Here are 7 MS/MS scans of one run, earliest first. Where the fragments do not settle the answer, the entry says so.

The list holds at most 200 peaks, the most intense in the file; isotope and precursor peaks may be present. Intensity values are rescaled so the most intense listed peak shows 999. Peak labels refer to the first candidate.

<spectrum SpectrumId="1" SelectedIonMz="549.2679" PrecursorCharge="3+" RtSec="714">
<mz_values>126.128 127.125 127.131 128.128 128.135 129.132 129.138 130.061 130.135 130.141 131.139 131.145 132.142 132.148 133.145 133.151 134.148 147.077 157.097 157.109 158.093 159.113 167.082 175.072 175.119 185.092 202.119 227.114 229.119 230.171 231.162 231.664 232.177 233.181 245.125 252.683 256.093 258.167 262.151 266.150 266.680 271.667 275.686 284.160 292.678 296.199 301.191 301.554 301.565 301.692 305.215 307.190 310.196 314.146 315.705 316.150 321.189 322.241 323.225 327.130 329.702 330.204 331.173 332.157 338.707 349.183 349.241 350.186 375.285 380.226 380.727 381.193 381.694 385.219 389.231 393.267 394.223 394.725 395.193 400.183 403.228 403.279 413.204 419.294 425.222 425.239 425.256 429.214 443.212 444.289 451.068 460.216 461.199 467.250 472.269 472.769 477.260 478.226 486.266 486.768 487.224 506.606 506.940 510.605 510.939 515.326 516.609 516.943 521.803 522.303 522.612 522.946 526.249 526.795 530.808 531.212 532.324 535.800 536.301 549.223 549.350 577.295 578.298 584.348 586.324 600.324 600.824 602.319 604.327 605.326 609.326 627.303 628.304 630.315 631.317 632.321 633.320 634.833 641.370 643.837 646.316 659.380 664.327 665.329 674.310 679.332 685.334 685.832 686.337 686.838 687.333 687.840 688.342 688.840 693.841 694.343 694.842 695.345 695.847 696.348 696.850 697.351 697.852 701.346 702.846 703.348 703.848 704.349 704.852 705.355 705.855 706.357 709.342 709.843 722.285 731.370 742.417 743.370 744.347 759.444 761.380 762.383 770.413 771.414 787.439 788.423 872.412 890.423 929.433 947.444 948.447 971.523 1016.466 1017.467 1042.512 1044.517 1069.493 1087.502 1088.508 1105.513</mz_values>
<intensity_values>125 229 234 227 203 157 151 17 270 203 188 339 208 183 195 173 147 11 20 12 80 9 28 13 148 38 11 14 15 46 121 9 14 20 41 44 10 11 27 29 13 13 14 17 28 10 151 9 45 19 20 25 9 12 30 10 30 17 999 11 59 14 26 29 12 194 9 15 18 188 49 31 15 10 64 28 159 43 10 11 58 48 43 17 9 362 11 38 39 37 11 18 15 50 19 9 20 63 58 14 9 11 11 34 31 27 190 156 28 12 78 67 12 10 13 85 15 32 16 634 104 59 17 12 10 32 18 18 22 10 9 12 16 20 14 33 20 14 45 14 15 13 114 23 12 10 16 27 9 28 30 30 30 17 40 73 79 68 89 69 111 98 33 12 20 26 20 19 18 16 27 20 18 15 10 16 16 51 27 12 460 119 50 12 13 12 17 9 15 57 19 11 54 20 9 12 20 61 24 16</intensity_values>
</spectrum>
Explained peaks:
175.119: y1 +R
262.151: y2 +S
349.183: y3 +S
478.226: y4 +E
577.295: y5 +V
664.327: y6 +S
761.380: y7 +P
381.193: y7 2+
890.423: y8 +E
947.444: y9 +G
231.162: b1 2+ +[TMTpro]-R
266.680: b2 2+ +A
443.212: b5 2+ +S[Phospho]GE
1069.493: b7 +PS
157.109: y1-H2O
158.093: y1-NH3
245.125: y2-NH3
331.173: y3-H2O
332.157: y3-NH3
460.216: y4-H2O
461.199: y4-NH3
646.316: y6-H2O
743.370: y7-H2O
744.347: y7-NH3
872.412: y8-H2O
929.433: y9-H2O
1016.466: y10-H3PO4
1087.502: y11-H3PO4
515.326: b2-NH3
258.167: b2-NH3 2+
301.191: b3-H3PO4 2+
329.702: b4-H3PO4 2+
787.439: b5-H3PO4
394.223: b5-H3PO4 2+
971.523: b7-H3PO4
486.266: b7-H3PO4 2+
526.249: b7-H2O 2+
535.800: b8-H3PO4 2+
600.324: b9-H3PO4 2+
643.837: b10-H3PO4 2+
516.609: precursor-H3PO4 3+
147.077: int(SS-CO)
157.097: int(PS-CO)
167.082: int(PS-H2O)
175.072: int(SS)
185.092: int(PS)
229.119: int(VE)
266.150: int(PSV-H2O)
284.160: int(PSV)
316.150: int(SVE)
413.204: int(EPSV)
305.215: tag ion
126.128: reporter ion
127.125: reporter ion
127.131: reporter ion
128.128: reporter ion
128.135: reporter ion
129.132: reporter ion
129.138: reporter ion
130.135: reporter ion
130.141: reporter ion
131.139: reporter ion
131.145: reporter ion
132.142: reporter ion
132.148: reporter ion
133.145: reporter ion
133.151: reporter ion
134.148: reporter ion
231.664: b1 2+ M+1
301.692: b3-H3PO4 2+ M+1
330.204: b4-H3PO4 2+ M+1
350.186: y3 M+1
381.694: y7 2+ M+1
394.725: b5-H3PO4 2+ M+1
486.768: b7-H3PO4 2+ M+1
516.943: precursor-H3PO4 3+ M+1
536.301: b8-H3PO4 2+ M+1
578.298: y5 M+1
600.824: b9-H3PO4 2+ M+1
665.329: y6 M+1
762.383: y7 M+1
948.447: y9 M+1
1017.467: y10-H3PO4 M+1
1088.508: y11-H3PO4 M+1
Peptide call: [TMTpro]-RAS[Phospho]GEPSVESSR (prob. 99%)

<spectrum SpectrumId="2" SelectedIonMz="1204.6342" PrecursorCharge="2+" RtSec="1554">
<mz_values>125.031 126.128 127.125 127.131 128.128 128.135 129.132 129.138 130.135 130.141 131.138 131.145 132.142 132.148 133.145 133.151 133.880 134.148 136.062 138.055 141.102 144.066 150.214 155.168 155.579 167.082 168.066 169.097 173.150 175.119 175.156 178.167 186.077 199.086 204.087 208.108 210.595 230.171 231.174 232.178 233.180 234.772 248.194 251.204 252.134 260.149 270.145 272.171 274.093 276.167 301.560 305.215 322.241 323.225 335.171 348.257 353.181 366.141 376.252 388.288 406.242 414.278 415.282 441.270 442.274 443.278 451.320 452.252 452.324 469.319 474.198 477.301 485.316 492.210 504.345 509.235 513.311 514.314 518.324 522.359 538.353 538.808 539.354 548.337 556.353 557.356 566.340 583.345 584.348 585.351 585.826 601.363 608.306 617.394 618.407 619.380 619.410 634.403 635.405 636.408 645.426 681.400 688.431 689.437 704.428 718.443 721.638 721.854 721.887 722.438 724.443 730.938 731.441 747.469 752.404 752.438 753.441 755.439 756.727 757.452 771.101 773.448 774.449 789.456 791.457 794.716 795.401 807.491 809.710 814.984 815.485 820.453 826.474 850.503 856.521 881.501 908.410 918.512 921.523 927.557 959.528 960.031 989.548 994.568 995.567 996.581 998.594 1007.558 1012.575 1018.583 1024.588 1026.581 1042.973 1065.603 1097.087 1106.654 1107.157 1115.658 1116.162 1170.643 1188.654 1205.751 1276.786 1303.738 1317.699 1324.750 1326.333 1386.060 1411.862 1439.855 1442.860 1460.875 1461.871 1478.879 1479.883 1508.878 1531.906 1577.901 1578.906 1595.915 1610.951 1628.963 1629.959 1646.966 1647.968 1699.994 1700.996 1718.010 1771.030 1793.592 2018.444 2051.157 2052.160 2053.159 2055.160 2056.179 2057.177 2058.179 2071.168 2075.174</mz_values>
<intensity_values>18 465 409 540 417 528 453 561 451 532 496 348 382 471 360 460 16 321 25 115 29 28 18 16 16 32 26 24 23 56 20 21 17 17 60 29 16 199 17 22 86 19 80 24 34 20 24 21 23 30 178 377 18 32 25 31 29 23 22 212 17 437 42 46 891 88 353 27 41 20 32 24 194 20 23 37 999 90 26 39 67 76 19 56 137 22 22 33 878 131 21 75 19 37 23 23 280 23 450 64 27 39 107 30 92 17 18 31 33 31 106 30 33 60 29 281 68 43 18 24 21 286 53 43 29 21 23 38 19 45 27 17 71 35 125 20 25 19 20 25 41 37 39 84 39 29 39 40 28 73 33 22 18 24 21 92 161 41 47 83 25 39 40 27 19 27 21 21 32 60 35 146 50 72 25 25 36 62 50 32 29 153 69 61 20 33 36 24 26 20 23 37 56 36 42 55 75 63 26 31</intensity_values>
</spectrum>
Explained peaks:
451.320: y1 +K[TMTpro]
538.353: y2 +S
635.405: y3 +P
442.274: b1 +[TMTpro]-H
513.311: b2 +A
584.348: b3 +A
681.400: b4 +P
752.438: b5 +A
1007.558: b8 +PSA
1439.855: b9 +K[TMTpro]
617.394: y3-H2O
704.428: y4-H3PO4
1303.738: y6-H3PO4
566.340: b3-H2O
918.512: b7-H2O
989.548: b8-H2O
1508.878: b10-H3PO4
414.278: a1
485.316: a2
556.353: a3
724.443: a5
1411.862: a9
141.102: int(AP-CO)
169.097: int(AP)
353.181: int(PAPS)
504.345: int(AK[TMTpro])
688.431: int(PSAK[TMTpro])
856.521: int(PAPSAK[TMTpro])
305.215: tag ion
126.128: reporter ion
127.125: reporter ion
127.131: reporter ion
128.128: reporter ion
128.135: reporter ion
129.132: reporter ion
129.138: reporter ion
130.135: reporter ion
130.141: reporter ion
131.138: reporter ion
131.145: reporter ion
132.142: reporter ion
132.148: reporter ion
133.145: reporter ion
133.151: reporter ion
134.148: reporter ion
415.282: a1 M+1
443.278: b1 M+1
452.324: y1 M+1
514.314: b2 M+1
539.354: y2 M+1
557.356: a3 M+1
585.351: b3 M+1
636.408: y3 M+1
689.437: int(PSAK[TMTpro]) M+1
753.441: b5 M+1
Peptide call: [TMTpro]-HAAPAPSAK[TMTpro]S[Phospho]S[Phospho]PSK[TMTpro] (prob. 95%)

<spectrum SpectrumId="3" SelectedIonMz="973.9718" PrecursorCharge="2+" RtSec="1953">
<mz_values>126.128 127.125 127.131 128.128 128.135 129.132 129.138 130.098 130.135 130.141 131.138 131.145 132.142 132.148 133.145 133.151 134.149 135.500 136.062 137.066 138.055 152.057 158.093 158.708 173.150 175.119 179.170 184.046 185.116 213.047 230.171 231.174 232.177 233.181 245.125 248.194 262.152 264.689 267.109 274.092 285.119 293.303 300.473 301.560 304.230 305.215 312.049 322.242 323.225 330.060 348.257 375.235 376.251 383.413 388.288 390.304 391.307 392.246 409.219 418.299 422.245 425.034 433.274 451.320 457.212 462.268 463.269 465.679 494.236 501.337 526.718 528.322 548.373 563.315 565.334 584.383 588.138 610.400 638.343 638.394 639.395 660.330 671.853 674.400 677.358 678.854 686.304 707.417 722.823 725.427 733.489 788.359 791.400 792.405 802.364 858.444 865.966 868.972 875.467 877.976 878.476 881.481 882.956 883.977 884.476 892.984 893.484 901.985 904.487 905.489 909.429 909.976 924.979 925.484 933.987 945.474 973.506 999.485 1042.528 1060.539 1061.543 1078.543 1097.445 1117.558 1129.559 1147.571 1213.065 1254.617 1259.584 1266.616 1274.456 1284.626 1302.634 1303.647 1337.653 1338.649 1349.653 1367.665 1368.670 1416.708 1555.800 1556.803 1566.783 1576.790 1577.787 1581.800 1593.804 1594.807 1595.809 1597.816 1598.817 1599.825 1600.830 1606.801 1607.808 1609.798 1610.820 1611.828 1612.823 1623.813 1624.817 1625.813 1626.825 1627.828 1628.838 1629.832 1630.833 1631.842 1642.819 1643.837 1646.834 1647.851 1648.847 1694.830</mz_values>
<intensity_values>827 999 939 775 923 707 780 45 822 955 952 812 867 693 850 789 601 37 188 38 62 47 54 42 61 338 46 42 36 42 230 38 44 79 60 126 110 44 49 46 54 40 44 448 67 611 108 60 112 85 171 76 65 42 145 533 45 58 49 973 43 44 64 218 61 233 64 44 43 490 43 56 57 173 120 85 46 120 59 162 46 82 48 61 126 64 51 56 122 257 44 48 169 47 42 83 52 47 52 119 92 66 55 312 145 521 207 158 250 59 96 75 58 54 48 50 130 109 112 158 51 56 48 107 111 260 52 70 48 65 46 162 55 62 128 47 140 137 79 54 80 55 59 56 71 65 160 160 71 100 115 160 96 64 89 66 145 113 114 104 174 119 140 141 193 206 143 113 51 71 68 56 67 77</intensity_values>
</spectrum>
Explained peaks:
175.119: y1 +R
262.152: y2 +S
375.235: y3 +I
462.268: y4 +S
563.315: y5 +T
677.358: y6 +N
791.400: y7 +N
904.487: y8 +L
418.299: b1 +[TMTpro]-L
565.334: b2 +M[Oxidation]
158.093: y1-NH3
245.125: y2-NH3
660.330: y6-NH3
1060.539: y10-H3PO4
1147.571: y11-H3PO4
1284.626: y12-H3PO4
501.337: b2-CH4SO
638.394: b3-CH4SO
725.427: b4-CH4SO
858.444: b5-H2O
945.474: b6-H3PO4
390.304: a1
674.400: a3
924.979: precursor-H3PO4 2+
305.215: tag ion
126.128: reporter ion
127.125: reporter ion
127.131: reporter ion
128.128: reporter ion
128.135: reporter ion
129.132: reporter ion
129.138: reporter ion
130.135: reporter ion
130.141: reporter ion
131.138: reporter ion
131.145: reporter ion
132.142: reporter ion
132.148: reporter ion
133.145: reporter ion
133.151: reporter ion
134.149: reporter ion
391.307: a1 M+1
463.269: y4 M+1
639.395: b3-CH4SO M+1
792.405: y7 M+1
905.489: y8 M+1
925.484: precursor-H3PO4 2+ M+1
1061.543: y10-H3PO4 M+1
Peptide call: [TMTpro]-LM[Oxidation]HSSS[Phospho]LNNTSISR (prob. 60%); else [TMTpro]-LM[Oxidation]HSS[Phospho]SLNNTSISR (prob. 20%); else [TMTpro]-LM[Oxidation]HS[Phospho]SSLNNTSISR (prob. 15%)

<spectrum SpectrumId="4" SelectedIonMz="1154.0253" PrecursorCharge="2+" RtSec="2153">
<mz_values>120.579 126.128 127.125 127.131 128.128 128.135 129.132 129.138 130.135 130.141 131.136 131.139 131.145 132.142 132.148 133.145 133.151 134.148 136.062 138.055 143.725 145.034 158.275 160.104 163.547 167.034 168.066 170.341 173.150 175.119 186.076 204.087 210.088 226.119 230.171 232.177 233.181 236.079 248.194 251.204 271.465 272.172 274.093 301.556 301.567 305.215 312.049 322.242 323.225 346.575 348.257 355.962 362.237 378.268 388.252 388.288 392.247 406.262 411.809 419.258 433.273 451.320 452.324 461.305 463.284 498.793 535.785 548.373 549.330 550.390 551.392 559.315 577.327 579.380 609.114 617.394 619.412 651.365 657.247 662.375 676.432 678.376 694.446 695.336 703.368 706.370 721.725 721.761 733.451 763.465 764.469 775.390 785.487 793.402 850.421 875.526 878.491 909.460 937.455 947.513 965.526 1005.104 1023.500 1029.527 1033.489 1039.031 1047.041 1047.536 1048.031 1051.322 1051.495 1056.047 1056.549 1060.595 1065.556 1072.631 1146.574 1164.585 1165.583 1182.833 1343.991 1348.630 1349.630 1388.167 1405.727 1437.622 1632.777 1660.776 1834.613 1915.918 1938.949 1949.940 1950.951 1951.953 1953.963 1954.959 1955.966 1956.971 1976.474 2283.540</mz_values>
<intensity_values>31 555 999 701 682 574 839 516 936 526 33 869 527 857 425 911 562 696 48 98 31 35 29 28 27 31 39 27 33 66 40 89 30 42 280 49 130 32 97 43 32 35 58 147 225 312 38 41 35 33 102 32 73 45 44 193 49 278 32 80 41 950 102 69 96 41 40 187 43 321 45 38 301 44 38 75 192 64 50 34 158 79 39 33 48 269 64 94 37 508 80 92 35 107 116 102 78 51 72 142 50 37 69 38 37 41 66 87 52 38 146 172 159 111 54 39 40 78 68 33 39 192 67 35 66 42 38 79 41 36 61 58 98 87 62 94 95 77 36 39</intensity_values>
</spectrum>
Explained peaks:
451.320: y1 +K[TMTpro]
550.390: y2 +V
406.262: b1 +[TMTpro]-T
463.284: b2 +G
577.327: b3 +N
706.370: b4 +E
793.402: b5 +S
850.421: b6 +G
937.455: b7 +S
1051.495: b8 +N
1164.585: b9 +L
619.412: y3-H3PO4
676.432: y4-H3PO4
763.465: y5-H3PO4
878.491: y6-H3PO4
559.315: b3-H2O
775.390: b5-H2O
1033.489: b8-H2O
1146.574: b9-H2O
1348.630: b11-H3PO4
378.268: a1
549.330: a3
678.376: a4
909.460: a7
1023.500: a8
305.215: tag ion
126.128: reporter ion
127.125: reporter ion
127.131: reporter ion
128.128: reporter ion
128.135: reporter ion
129.132: reporter ion
129.138: reporter ion
130.135: reporter ion
130.141: reporter ion
131.136: reporter ion
131.139: reporter ion
131.145: reporter ion
132.142: reporter ion
132.148: reporter ion
133.145: reporter ion
133.151: reporter ion
134.148: reporter ion
452.324: y1 M+1
551.392: y2 M+1
764.469: y5-H3PO4 M+1
1165.583: b9 M+1
1349.630: b11-H3PO4 M+1
Peptide call: [TMTpro]-TGNESGSNLS[Phospho]DSGS[Phospho]VK[TMTpro] (prob. 85%); else [TMTpro]-TGNESGSNLS[Phospho]DS[Phospho]GSVK[TMTpro] (prob. 10%)

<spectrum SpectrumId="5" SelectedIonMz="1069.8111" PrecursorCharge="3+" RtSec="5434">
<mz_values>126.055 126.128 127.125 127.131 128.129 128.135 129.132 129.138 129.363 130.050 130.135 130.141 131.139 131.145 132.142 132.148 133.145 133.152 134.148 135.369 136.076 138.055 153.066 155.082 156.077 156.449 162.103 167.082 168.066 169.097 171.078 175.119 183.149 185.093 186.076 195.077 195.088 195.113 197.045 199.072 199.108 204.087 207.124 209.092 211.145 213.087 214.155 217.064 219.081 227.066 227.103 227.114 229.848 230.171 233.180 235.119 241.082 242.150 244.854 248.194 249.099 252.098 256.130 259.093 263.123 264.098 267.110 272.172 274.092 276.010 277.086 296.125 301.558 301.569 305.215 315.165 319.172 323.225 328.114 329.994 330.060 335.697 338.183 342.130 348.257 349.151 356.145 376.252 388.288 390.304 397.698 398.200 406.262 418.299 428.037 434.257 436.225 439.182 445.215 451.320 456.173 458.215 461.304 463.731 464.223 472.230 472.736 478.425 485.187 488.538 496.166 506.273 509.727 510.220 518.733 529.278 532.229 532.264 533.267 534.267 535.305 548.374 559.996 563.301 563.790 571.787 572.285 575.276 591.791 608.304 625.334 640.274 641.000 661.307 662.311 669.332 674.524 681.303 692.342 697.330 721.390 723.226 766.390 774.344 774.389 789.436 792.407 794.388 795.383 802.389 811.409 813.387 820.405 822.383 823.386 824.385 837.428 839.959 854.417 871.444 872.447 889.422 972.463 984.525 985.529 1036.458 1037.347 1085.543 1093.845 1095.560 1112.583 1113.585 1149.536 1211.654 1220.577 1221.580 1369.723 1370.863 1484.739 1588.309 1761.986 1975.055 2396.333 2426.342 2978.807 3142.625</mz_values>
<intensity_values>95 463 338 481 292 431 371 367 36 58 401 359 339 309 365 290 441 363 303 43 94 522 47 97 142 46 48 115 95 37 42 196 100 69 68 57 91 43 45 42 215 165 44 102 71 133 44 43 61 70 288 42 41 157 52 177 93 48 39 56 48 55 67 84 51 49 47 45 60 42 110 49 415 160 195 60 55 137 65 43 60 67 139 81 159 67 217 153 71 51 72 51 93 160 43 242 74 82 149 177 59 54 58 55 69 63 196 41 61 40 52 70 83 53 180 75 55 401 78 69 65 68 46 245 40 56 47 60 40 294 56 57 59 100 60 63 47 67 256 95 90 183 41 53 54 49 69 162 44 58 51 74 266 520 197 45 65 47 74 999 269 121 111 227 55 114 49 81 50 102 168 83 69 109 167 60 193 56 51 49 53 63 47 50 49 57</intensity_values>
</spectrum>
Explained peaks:
175.119: y1 +R
338.183: y2 +Y
532.264: y4 +GH
661.307: y5 +E
774.389: y6 +L
871.444: y7 +P
436.225: y7 2+
984.525: y8 +L
1112.583: y9 +Q
1211.654: y10 +V
1369.723: y12 +GT
434.257: b1 +[TMTpro]-E
563.301: b2 +E
692.342: b3 +E
820.405: b4 +Q
458.215: y3-NH3
854.417: y7-NH3
1095.560: y9-NH3
802.389: b4-H2O
889.422: b5-H3PO4
1036.458: b6-H3PO4
1149.536: b7-H3PO4
1220.577: b8-H3PO4
406.262: a1
535.305: a2
792.407: a4
534.267: int(PLEGH)
697.330: int(PLEGHY)
136.076: Imm-Y
305.215: tag ion
126.128: reporter ion
127.125: reporter ion
127.131: reporter ion
128.129: reporter ion
128.135: reporter ion
129.132: reporter ion
129.138: reporter ion
130.135: reporter ion
130.141: reporter ion
131.139: reporter ion
131.145: reporter ion
132.142: reporter ion
132.148: reporter ion
133.145: reporter ion
133.152: reporter ion
134.148: reporter ion
533.267: y4 M+1
662.311: y5 M+1
872.447: y7 M+1
985.529: y8 M+1
1113.585: y9 M+1
1221.580: b8-H3PO4 M+1
Peptide call: [TMTpro]-EEEQS[Phospho]M[Oxidation]LAM[Oxidation]EDEGTVQLPLEGHYR (prob. 99%)

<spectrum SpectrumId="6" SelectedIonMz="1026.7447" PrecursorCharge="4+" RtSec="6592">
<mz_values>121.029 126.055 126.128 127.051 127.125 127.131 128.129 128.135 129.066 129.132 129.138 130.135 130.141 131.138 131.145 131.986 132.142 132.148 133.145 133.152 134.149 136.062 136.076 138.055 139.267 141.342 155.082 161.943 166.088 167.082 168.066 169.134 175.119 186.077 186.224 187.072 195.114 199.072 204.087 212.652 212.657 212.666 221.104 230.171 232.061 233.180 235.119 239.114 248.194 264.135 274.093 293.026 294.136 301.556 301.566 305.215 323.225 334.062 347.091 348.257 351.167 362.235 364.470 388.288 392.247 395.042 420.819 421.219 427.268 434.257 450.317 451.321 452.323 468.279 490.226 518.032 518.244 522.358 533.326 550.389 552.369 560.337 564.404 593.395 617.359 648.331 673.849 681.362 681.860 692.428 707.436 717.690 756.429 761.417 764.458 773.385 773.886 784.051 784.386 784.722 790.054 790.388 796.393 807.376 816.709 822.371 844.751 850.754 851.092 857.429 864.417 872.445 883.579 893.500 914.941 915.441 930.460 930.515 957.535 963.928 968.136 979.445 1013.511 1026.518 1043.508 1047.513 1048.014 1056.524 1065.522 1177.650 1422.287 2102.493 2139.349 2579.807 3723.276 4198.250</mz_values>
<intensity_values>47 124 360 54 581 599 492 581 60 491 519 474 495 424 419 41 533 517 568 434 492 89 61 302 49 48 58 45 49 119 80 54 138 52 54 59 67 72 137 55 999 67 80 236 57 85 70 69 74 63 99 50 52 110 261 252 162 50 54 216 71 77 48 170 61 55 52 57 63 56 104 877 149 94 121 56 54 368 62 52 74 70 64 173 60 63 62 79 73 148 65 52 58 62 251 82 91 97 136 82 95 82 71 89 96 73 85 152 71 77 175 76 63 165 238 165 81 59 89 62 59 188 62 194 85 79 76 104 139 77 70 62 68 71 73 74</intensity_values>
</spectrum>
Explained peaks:
451.321: y1 +K[TMTpro]
522.358: y2 +A
593.395: y3 +A
707.436: y4 +N
764.458: y5 +G
893.500: y6 +E
1177.650: y9 +GNI
468.279: b1 +[TMTpro]-Y
864.417: b5
979.445: b6 +D
490.226: b6 2+
681.362: b9 2+ +LIR
822.371: b11 2+ +S[Phospho]D
773.385: b11-H3PO4 2+
963.928: b14-H3PO4 2+
136.076: Imm-Y
305.215: tag ion
126.128: reporter ion
127.125: reporter ion
127.131: reporter ion
128.129: reporter ion
128.135: reporter ion
129.132: reporter ion
129.138: reporter ion
130.135: reporter ion
130.141: reporter ion
131.138: reporter ion
131.145: reporter ion
132.142: reporter ion
132.148: reporter ion
133.145: reporter ion
133.152: reporter ion
134.149: reporter ion
452.323: y1 M+1
681.860: b9 2+ M+1
773.886: b11-H3PO4 2+ M+1
Peptide call: [TMTpro]-YSGHDDLIRS[Phospho]DVS[Phospho]DISTHTVTYGNIEGNAAK[TMTpro] (prob. 80%)

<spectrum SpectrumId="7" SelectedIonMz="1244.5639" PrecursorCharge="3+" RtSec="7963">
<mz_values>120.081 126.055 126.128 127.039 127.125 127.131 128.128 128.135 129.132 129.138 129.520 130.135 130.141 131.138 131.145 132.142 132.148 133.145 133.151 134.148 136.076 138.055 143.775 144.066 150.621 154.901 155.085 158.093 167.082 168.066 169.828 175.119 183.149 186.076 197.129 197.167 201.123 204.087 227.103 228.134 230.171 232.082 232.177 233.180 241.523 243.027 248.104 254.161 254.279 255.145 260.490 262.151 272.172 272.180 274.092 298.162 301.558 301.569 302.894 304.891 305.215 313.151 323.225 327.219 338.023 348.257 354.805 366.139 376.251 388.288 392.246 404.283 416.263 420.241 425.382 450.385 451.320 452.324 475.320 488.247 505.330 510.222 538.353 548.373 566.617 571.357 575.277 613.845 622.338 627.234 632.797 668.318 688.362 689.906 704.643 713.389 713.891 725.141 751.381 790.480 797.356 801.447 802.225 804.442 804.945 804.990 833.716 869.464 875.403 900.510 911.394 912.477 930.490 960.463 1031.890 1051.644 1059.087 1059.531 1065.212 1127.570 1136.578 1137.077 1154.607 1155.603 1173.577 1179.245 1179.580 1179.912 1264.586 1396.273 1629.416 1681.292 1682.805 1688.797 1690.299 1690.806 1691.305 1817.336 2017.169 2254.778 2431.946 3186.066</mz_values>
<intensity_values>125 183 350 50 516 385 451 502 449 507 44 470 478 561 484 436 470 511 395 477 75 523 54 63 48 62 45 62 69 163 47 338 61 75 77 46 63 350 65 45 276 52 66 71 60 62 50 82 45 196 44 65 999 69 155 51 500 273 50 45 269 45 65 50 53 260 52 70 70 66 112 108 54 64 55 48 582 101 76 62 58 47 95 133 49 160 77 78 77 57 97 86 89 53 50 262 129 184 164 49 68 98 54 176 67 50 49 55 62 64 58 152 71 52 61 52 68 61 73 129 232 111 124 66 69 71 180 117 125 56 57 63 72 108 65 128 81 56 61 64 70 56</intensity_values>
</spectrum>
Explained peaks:
175.119: y1 +R
272.172: y2 +P
488.247: y4 +SE
575.277: y5 +S
688.362: y6 +L
801.447: y7 +L
930.490: y8 +E
1059.531: y9 +E
713.389: y12 2+ +PIR
392.246: b1 +[TMTpro]-S
622.338: b3 +TE
751.381: b4 +E
158.093: y1-NH3
254.161: y2-H2O
255.145: y2-NH3
912.477: y8-H2O
804.442: y14-H3PO4 2+
1136.578: y20-H3PO4 2+
1264.586: b9-H3PO4
120.081: Imm-F
305.215: tag ion
126.128: reporter ion
127.125: reporter ion
127.131: reporter ion
128.128: reporter ion
128.135: reporter ion
129.132: reporter ion
129.138: reporter ion
130.135: reporter ion
130.141: reporter ion
131.138: reporter ion
131.145: reporter ion
132.142: reporter ion
132.148: reporter ion
133.145: reporter ion
133.151: reporter ion
134.148: reporter ion
713.891: y12 2+ M+1
804.945: y14-H3PO4 2+ M+1
1137.077: y20-H3PO4 2+ M+1
Peptide call: [TMTpro]-STEES[Phospho]LSEDAFTESELS[Phospho]PIREELLSSEPR (prob. 75%); else [TMTpro]-STEESLS[Phospho]EDAFTESELS[Phospho]PIREELLSSEPR (prob. 25%)

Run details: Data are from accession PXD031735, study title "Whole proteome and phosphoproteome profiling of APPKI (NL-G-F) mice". Derived from Mus musculus. Experimental condition: material: brain. The digestion used trypsin. Data were collected with HCD fragmentation on Q Exactive HF.